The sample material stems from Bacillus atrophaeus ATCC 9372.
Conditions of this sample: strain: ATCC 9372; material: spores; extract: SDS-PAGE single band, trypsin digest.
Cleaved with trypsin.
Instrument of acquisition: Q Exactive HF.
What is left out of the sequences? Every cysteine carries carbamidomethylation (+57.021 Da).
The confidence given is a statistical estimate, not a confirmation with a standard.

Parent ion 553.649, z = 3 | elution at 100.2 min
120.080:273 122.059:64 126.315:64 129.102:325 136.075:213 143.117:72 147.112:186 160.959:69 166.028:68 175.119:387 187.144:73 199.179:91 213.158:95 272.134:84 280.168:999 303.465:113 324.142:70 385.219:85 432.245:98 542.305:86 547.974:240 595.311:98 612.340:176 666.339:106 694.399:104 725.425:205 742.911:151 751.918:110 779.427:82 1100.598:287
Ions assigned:
175.119 → y1 +R
280.168 → y4(2+) +LRD
694.399 → y12(2+)
751.918 → y13(2+) +D
272.134 → b2 +RD
385.219 → b3 +L
612.340 → b6 +GGL
725.425 → b7 +I
1100.598 → b10 +FID
742.911 → b13(2+) +LRD
542.305 → y4-NH3
595.311 → b6-NH3
547.974 → p-NH3(3+)
120.080 → Imm-F
Top candidate: RDLGGLIFIDLRDR (confidence 99%)
Backbone bonds with an ion: 7 of 13 | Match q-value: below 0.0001 | Protein: Aspartate--tRNA(Asp/Asn) ligase (aspS, A0ABM5LZS3) | Residues: 30-43 | Residues whose order the peaks leave open: G4-L6, F8-D10, L11-D13